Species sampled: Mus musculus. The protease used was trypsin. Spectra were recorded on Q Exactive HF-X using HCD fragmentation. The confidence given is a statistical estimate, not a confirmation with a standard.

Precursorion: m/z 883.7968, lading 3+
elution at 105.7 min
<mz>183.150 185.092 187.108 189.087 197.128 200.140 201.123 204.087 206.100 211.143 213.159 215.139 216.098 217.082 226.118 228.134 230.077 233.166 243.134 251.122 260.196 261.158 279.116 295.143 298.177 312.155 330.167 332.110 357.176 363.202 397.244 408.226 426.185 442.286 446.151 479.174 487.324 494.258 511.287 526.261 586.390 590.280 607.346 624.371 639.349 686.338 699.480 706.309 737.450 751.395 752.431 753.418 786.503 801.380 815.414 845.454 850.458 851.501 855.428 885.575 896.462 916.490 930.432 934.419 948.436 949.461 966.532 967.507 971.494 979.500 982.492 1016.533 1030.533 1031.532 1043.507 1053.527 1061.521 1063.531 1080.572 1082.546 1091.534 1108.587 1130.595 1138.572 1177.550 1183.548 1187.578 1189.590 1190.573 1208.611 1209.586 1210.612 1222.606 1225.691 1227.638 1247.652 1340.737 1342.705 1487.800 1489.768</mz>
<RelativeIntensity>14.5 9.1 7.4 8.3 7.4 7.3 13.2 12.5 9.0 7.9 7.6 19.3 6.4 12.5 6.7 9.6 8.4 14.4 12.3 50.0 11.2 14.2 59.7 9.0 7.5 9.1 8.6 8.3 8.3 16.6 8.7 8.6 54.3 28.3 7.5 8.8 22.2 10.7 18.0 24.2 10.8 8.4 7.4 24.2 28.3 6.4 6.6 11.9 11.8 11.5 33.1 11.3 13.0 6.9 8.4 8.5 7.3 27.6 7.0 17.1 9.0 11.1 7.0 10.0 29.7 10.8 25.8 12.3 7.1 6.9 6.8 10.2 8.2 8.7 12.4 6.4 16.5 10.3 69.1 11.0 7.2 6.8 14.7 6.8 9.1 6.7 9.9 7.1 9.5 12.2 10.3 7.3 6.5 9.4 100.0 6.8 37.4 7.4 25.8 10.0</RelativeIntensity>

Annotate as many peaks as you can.
215.14: a2, 243.13: b2, 260.20: y2, 312.16: b3-H2O, 330.17: b3, 442.29: y8++, 487.32: y4, 586.39: y5, 590.28: b5, 699.48: y6, 786.50: y7, 930.43: b9-H2O, 948.44: b9, 1030.53: y19++, 1043.51: b10-H2O, 1061.52: b10, 1190.57: b11-H2O, 1208.61: b11, 1225.69: y11

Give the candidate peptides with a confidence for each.
* LESLM[Oxidation]GSVDLFSEDNIPSLVNILK [confident, 99%]

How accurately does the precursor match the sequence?
+2.5 ppm, based on a calculated m/z of 883.7946.

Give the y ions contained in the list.
y2, y4, y5, y6, y7, y8, y11 and y19.

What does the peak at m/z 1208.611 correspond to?
The peak at m/z 1208.611 comes from b11, that is, the first 11 residues (LESLMGSVDLF), charge 1+.

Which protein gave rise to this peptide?
Myb-binding protein 1A (Mybbp1a, Q7TPV4), residues 227 to 250.